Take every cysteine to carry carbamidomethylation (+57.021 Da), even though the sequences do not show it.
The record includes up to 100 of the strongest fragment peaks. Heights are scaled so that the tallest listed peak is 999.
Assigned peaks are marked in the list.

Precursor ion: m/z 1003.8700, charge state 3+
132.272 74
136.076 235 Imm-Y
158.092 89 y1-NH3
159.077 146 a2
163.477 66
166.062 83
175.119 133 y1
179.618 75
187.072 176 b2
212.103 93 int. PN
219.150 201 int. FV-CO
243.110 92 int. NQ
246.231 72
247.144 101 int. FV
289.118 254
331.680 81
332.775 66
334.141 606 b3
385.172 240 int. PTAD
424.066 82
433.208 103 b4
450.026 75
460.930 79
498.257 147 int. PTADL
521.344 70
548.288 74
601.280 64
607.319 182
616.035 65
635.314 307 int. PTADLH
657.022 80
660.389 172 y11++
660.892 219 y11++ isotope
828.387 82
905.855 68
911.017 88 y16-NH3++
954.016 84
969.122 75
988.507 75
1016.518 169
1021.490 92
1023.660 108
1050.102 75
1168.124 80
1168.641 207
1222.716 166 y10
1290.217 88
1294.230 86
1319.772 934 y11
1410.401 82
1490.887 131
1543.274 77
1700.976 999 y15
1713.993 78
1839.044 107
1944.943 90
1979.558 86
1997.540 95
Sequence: N[+0.9840]AFVNQPTADLHPNGLPPSYTIILLFR - 0.90
Modifications: deamidation on N1
Monoisotopic mass: 3008.5760 Da
Error: +4.0 ppm
Share of listed intensity explained: 59%
Taxon: Homo sapiens
Measured neutral mass: 3008.588 Da
Residues the ladder does not order: N1-A2, N5-H12, P13-L16, P18-F26

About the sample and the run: The sample originates from Homo sapiens. Experimental condition: clinical group: histologically normal; time: fetal; material: gut; extract: SDS-PAGE gel protein fractionation; method: gel fractionation, LTQ Orbitrap Velos; fraction: 01. Proteolysis was carried out with trypsin. The peptide ions were fragmented by HCD.